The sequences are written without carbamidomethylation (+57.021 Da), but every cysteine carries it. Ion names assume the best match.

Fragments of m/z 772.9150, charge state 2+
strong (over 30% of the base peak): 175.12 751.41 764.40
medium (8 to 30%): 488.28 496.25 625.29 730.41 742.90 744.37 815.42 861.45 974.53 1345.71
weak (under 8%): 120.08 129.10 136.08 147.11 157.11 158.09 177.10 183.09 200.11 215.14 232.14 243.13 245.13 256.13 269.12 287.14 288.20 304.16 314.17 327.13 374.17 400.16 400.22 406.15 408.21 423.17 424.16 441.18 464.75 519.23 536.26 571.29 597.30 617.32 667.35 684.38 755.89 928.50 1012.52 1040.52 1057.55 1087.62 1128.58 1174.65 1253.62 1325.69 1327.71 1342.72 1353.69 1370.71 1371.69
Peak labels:
* 157.11 = y1-18
* 158.09 = y1-17
* 175.12 = y1
* 200.11 = b1
* 215.14 = int(LE-28)
* 243.13 = int(LE)
* 245.13 = int(IM)
* 287.14 = y2-17
* 304.16 = y2
* 314.17 = int(LEA)
* 374.17 = int(MLE)
* 400.22 = y3-17
* 408.21 = b7^2
* 441.18 = b4-17
* 464.75 = b8^2
* 488.28 = y4
* 571.29 = b5
* 617.32 = y5
* 667.35 = b6-17
* 684.38 = b6
* 730.41 = y6
* 764.40 = precursor-17^2
* 815.42 = b7
* 861.45 = y7
* 928.50 = b8
* 974.53 = y8
* 1040.52 = b9-17
* 1057.55 = b9
* 1087.62 = y9
* 1128.58 = b10
* 1174.65 = y10
* 1327.71 = y12-18
* 1342.72 = a12
* 1345.71 = y12
* 1353.69 = b12-17
* 1370.71 = b12
Top hit: (carb)-RGNSIIMLEALER
Confidence: confident
Chemical formula: C64H113N21O21S
Monoisotopic mass: 1543.8141 Da
Precursor mass error: +0.9 ppm
Explained intensity: 64%
Bond coverage: 11 of 12

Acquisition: Sample source (organism): Homo sapiens. Fragmented using HCD.